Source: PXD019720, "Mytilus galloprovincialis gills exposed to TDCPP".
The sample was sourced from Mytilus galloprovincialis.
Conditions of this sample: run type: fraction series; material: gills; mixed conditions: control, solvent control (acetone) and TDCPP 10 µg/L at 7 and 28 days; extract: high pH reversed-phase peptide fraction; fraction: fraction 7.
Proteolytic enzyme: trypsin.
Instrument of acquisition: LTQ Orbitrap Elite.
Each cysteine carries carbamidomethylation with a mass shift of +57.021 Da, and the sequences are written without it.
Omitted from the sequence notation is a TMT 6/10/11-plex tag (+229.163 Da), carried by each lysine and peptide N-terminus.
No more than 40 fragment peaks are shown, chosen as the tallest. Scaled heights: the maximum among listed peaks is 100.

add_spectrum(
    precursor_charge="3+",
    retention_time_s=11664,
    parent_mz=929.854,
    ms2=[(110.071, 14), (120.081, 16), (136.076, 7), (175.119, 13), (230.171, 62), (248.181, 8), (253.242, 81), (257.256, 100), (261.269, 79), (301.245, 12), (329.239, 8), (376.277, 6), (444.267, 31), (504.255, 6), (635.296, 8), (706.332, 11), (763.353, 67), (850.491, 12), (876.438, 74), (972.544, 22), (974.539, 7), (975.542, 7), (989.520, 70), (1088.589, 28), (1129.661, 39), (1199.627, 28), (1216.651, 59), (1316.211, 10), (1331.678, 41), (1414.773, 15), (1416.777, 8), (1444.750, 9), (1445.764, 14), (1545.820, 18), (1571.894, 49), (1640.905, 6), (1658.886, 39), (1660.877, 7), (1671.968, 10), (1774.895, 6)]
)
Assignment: VDVKNDLTIDQVILGAMGGTNR (0.99)
Mods: only the fixed ones | Molecular formula: C114[13C]8H209N31[15N]2O38S | Theoretical neutral mass: 2786.5366 Da | Share of listed intensity explained: 63% | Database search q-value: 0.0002 | Protein: Metalloendopeptidase (MGAL_10B038792, A0A8B6CNH6) | Neutral mass: 2786.540 Da
Annotation: 175.119 [y1]; 230.171 [cleaved tag]; 301.245 [a1]; 329.239 [b1]; 444.267 [b2]; 504.255 [y5]; 635.296 [y6]; 706.332 [y7]; 763.353 [y8]; 850.491 [b11(2+)]; 876.438 [y9]; 989.520 [y10]; 1088.589 [y11]; 1129.661 [b6]; 1199.627 [y12-17]; 1216.651 [y12]; 1331.678 [y13]; 1444.750 [y14]; 1445.764 [y14+i]; 1545.820 [y15]; 1571.894 [b10]; 1658.886 [y16]